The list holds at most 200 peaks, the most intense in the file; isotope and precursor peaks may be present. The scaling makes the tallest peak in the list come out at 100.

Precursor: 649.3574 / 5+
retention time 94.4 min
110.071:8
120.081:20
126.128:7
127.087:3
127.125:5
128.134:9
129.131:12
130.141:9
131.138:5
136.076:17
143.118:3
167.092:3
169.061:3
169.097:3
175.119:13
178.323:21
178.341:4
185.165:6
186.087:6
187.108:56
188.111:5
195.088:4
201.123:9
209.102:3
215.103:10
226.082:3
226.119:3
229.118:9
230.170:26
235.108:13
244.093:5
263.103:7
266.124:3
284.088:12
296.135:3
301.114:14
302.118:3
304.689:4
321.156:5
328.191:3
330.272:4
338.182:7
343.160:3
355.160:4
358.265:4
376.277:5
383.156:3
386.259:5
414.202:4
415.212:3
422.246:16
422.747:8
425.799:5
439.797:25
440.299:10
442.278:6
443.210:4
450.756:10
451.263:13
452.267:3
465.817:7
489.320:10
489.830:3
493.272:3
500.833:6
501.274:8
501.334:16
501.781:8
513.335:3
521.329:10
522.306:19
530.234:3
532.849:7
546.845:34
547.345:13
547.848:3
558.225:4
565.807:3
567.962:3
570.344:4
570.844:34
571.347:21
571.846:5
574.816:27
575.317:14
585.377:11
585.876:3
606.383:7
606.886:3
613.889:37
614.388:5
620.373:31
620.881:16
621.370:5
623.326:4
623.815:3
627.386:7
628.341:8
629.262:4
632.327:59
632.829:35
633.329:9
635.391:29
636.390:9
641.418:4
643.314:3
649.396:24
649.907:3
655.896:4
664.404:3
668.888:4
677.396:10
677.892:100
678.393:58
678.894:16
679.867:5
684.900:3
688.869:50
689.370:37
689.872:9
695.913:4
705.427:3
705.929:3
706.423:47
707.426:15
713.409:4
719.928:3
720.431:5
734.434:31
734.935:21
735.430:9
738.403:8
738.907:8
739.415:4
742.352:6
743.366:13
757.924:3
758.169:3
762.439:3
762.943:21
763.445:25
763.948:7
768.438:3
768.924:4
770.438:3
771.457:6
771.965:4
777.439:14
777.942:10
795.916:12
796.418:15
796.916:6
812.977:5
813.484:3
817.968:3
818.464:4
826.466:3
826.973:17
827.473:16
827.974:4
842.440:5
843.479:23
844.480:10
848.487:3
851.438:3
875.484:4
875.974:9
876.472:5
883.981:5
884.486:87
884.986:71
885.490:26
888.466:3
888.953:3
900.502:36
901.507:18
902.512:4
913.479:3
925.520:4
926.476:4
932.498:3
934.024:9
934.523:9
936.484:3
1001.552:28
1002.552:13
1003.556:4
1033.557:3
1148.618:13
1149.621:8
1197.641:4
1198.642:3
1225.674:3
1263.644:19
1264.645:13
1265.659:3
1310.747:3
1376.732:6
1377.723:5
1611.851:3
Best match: DVYK[TMT6plex]K[TMT6plex]FDLGQDVIDFTGHALALYR
Chance of being right: 99%
Formula: C145[13C]8H234N34[15N]2O41
Monoisotopic mass: 3241.7541 Da
Error: -1.1 ppm
Matched intensity: 73%
Backbone bonds with an ion: 20 of 23
Observed mass: 3241.751 Da
Order not shown by the fragments: D1-V2, Y3-K5
Peak assignments:
* 110.071 = immonium H
* 120.081 = immonium F
* 126.128 = reporter ion
* 127.125 = reporter ion
* 128.134 = reporter ion
* 129.131 = reporter ion
* 130.141 = reporter ion
* 131.138 = reporter ion
* 136.076 = immonium Y
* 167.092 = int GH-CO
* 175.119 = y1
* 186.087 = int GQ
* 187.108 = a2
* 188.111 = a2 iso1
* 195.088 = int GH
* 201.123 = int DL-CO
* 209.102 = int HA
* 215.103 = b2
* 229.118 = int DL
* 230.170 = tag ion
* 235.108 = int FD-CO
* 244.093 = int QD
* 263.103 = int FD
* 266.124 = int GHA
* 296.135 = int TGH
* 301.114 = int GQD
* 302.118 = int GQD iso1
* 321.156 = y2-NH3
* 338.182 = y2
* 343.160 = int QDV
* 414.202 = int DLGQ
* 422.246 = y7(2+)
* 422.747 = y7(2+) iso1
* 450.756 = y8(2+)
* 451.263 = y3
* 452.267 = y3 iso1
* 521.329 = int YK[TMT6plex]
* 522.306 = y4
* 546.845 = b5(2+)
* 547.345 = b5(2+) iso1
* 547.848 = b5(2+) iso2
* 565.807 = y10-H2O(2+)
* 574.816 = y10(2+)
* 575.317 = y10(2+) iso1
* 620.373 = b6(2+)
* 623.326 = y11-H2O(2+)
* 623.815 = y11-NH3(2+)
* 632.327 = y11(2+)
* 632.829 = y11(2+) iso1
* 633.329 = y11(2+) iso2
* 635.391 = y5
* 636.390 = y5 iso1
* 668.888 = b7-H2O(2+)
* 677.892 = b7(2+)
* 678.393 = b7(2+) iso1
* 678.894 = b7(2+) iso2
* 679.867 = y12-H2O(2+)
* 688.869 = y12(2+)
* 689.370 = y12(2+) iso1
* 689.872 = y12(2+) iso2
* 706.423 = y6
* 707.426 = y6 iso1
* 734.434 = b8(2+)
* 734.935 = b8(2+) iso1
* 735.430 = b8(2+) iso2
* 738.403 = y13(2+)
* 738.907 = y13(2+) iso1
* 739.415 = y13(2+) iso2
* 762.943 = b9(2+)
* 763.445 = b9(2+) iso1
* 763.948 = b9(2+) iso2
* 795.916 = y14(2+)
* 796.418 = y14(2+) iso1
* 796.916 = y14(2+) iso2
* 817.968 = b10-H2O(2+)
* 818.464 = b10-NH3(2+)
* 826.973 = b10(2+)
* 827.473 = b10(2+) iso1
* 827.974 = b10(2+) iso2
* 843.479 = y7
* 844.480 = y7 iso1
* 851.438 = y15-NH3(2+)
* 875.484 = b11-H2O(2+)
* 875.974 = b11-NH3(2+)
* 876.472 = b11-NH3(2+) iso1
* 884.486 = b11(2+)
* 884.986 = b11(2+) iso1
* 885.490 = b11(2+) iso2
* 888.466 = y16(2+)
* 900.502 = y8
* 901.507 = y8 iso1
* 902.512 = y8 iso2
* 934.024 = b12(2+)
* 934.523 = b12(2+) iso1
* 936.484 = y17-NH3(2+)
* 1001.552 = y9
* 1002.552 = y9 iso1
* 1003.556 = y9 iso2
* 1148.618 = y10
* 1149.621 = y10 iso1
* 1263.644 = y11
* 1264.645 = y11 iso1
* 1265.659 = y11 iso2
* 1376.732 = y12

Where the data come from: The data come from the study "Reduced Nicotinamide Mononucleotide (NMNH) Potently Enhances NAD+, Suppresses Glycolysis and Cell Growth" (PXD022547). The specimen is from Homo sapiens. Recorded for this sample: material: cultured cells. Protease used: trypsin. Recorded with HCD fragmentation (instrument: Orbitrap Fusion Lumos).